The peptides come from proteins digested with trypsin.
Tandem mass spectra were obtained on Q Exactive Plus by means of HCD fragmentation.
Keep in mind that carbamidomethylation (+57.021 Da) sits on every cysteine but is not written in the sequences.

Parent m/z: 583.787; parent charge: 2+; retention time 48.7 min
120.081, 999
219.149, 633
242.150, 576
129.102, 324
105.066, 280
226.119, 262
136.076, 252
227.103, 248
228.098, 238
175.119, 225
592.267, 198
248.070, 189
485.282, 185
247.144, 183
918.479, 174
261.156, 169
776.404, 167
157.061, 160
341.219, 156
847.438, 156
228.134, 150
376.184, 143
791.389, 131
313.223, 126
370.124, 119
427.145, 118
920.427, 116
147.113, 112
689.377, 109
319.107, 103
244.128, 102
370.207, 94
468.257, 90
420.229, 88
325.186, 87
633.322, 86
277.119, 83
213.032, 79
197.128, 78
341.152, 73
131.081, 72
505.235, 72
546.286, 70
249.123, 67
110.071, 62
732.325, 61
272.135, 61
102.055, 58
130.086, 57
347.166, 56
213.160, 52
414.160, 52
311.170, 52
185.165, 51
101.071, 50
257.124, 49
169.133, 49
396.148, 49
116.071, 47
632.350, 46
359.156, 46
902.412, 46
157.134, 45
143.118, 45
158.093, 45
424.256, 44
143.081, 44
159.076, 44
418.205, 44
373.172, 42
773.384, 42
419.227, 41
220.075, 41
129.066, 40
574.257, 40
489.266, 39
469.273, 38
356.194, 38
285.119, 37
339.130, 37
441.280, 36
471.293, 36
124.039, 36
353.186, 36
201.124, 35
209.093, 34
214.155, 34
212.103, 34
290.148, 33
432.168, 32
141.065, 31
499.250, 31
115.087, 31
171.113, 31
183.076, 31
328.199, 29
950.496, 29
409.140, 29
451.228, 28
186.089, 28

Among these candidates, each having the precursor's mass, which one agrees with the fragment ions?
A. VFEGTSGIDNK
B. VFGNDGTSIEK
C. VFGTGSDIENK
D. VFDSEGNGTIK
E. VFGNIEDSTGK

It is A, VFEGTSGIDNK. Looking at matched b and y ions, we get 9 for A, 4 for B, 4 for C, 3 for D and 4 for E.

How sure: 99%
Explained peaks:
| m/z | ion |
|---|---|
| 120.08 | immonium F |
| 219.15 | a2 |
| 129.10 | y1-H2O |
| 247.14 | b2 |
| 261.16 | y2 |
| 376.18 | b3 |
| 791.39 | b8 |
| 920.43 | y9 |
| 147.11 | y1 |
| 244.13 | y2-NH3 |
| 633.32 | y6 |
| 546.29 | y5 |
| 102.06 | immonium E |
| 130.09 | y1-NH3 |
| 359.16 | y3-NH3 |
| 902.41 | y9-H2O |
| 373.17 | internal SGID |
| 773.38 | b8-H2O |
| 489.27 | y4 |